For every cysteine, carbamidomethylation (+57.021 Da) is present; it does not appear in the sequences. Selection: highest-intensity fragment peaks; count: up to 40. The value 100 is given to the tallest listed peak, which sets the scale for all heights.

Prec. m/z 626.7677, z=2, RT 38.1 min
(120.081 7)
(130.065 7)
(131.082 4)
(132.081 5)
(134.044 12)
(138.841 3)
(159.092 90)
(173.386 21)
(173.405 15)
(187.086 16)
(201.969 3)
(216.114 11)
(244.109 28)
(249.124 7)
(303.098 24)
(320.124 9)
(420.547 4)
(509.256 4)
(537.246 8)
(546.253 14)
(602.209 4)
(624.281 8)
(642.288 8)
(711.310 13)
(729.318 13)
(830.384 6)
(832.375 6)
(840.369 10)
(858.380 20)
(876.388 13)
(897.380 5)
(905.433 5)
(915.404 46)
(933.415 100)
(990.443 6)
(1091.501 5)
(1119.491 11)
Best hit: EFLHDSFGWD
Reliability: 0.99
Other contenders: none
Modified residues: none
Theoretical neutral mass: 1251.5197 Da
Precursor error: +1.0 ppm
Cleavages seen: 5 of 9
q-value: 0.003
Source protein: Isocitrate dehydrogenase [NADP] (icd2, A0A0D8FUQ2)
Position in protein: 164-173
Organism: Ferrimicrobium acidiphilum
Measured neutral mass: 1251.521 Da
Fragment ions: 120.081 [immonium F]; 134.044 [y1]; 159.092 [immonium W]; 216.114 [internal-GW-CO]; 244.109 [internal-GW]; 249.124 [a2]; 320.124 [y2]; 509.256 [b4-H2O]; 624.281 [b5-H2O]; 642.288 [b5]; 711.310 [b6-H2O]; 729.318 [b6]; 858.380 [b7-H2O]; 876.388 [b7]; 915.404 [b8-H2O]; 933.415 [b8]; 1091.501 [a9]; 1119.491 [b9]

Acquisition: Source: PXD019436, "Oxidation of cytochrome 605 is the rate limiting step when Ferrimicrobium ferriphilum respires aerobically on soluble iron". The origin of the sample is Ferrimicrobium acidiphilum DSM 19497. The sample: run type: fraction series; strain: DSM 19497; material: cells; fraction: basic reverse phase fraction 08. The proteins underwent trypsin digestion. Instrument used: Orbitrap Fusion. Fragmentation used: HCD.